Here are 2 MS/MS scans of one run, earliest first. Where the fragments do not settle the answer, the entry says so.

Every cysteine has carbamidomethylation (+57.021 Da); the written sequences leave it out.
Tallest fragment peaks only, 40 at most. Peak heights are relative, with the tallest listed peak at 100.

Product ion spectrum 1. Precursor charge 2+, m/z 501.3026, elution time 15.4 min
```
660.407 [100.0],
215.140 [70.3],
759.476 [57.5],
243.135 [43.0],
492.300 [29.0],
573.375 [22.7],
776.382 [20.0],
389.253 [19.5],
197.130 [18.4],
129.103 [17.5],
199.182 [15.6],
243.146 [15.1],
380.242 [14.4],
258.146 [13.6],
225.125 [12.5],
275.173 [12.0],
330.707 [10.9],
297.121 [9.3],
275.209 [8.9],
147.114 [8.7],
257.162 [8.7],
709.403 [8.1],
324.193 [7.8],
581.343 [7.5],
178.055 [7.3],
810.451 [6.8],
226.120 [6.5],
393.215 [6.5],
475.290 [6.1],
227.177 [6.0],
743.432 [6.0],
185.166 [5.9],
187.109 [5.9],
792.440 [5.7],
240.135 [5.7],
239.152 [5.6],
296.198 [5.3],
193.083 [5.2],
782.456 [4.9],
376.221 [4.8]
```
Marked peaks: {"147.114": "y_1", "275.209": "y_2", "389.253": "y_3", "573.375": "y_5", "660.407": "y_6", "330.707": "y_6^2", "759.476": "y_7", "380.242": "y_7^2", "243.135": "b_2", "129.103": "y_1-H2O", "225.125": "b_2-H2O", "324.193": "b_3-H2O", "215.140": "a_2", "492.300": "parent-H2O^2", "187.109": "internal VS", "240.135": "internal VSA-H2O", "243.146": "internal NK", "258.146": "internal VSA"}
Best match: ELVSAINKK [0.95]
Modified residues: none
Monoisotopic mass: 1000.5917 Da
Intensity explained: 72%
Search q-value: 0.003
Neutral mass: 1000.591 Da
Order not shown by the fragments: E1-L2, A5-I6

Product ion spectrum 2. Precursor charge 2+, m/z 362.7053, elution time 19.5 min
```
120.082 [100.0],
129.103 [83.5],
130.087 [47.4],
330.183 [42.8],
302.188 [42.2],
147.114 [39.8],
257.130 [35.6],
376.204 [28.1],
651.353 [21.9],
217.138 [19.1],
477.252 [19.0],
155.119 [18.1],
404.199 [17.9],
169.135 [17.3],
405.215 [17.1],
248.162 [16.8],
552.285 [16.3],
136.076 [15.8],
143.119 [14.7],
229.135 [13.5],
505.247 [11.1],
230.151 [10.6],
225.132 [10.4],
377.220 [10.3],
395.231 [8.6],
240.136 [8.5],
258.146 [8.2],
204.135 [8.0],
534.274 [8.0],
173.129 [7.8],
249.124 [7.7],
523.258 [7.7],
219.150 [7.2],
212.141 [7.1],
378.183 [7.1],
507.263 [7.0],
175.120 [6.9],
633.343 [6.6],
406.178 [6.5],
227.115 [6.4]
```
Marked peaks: no ion series assigned
Best match: none found
Neutral mass: 723.396 Da

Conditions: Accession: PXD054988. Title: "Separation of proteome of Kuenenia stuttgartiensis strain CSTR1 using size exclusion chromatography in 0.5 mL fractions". Species of origin: Candidatus Kuenenia stuttgartensis. Cell extract of the anammox bacterium Kuenenia stuttgartiensis strain CSTR1 was separated by size exclusion chromatography into 0.5 mL fractions. Each fraction and the crude extract were analysed by shotgun proteomics to map protein elution profiles. Experimental condition: run type: fraction series; strain: CSTR1; material: cell extract; extract: size exclusion fraction F3 (0.5 mL); fraction: F3. The proteins had been digested by trypsin. Spectra were acquired by HCD fragmentation; the instrument was Orbitrap Fusion.